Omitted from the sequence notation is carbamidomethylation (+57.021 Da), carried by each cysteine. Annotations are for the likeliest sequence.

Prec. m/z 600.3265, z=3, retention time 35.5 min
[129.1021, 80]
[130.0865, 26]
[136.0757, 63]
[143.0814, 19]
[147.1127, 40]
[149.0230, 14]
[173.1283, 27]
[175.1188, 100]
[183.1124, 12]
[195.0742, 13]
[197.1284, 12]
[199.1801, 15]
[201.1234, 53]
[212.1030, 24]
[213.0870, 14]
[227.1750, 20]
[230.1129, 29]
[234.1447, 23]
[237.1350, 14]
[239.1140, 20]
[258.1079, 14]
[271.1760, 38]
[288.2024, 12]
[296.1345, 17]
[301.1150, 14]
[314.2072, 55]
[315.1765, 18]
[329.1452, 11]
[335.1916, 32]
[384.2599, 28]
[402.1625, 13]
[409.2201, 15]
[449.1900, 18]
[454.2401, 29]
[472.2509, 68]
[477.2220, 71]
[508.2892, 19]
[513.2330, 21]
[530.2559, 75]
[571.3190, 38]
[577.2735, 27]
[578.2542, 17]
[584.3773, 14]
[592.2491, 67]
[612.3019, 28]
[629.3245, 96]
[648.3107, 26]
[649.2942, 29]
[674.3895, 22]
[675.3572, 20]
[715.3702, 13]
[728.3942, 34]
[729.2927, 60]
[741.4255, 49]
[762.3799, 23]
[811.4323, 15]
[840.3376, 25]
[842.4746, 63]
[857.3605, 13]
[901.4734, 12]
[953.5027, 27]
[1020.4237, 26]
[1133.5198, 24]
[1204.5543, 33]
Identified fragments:
147.1127: y1 +K
234.1447: y2 +S
335.1916: y3 +T
472.2509: y4 +H
571.3190: y5 +V
741.4255: y7 +GI
842.4746: y8 +T
530.2559: b5
629.3245: b6 +V
728.3942: b7 +V
129.1021: y1-H2O
130.0865: y1-NH3
454.2401: y4-H2O
953.5027: y9-NH3
513.2330: b5-NH3
612.3019: b6-NH3
811.4323: b8-H2O
301.1150: int(AND)
329.1452: int(NDV)
402.1625: int(TAND)
Call: KTANDVVTQTGIVHTSK
Probability: 99%
Elemental formula: C76H131N23O27 | Calculated mass: 1797.9585 Da | Backbone bonds with an ion: 10 of 16 | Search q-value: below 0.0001 | Precursor neutral mass: 1797.958 Da

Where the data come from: The sample was obtained from Schistosoma mansoni. Digested with trypsin.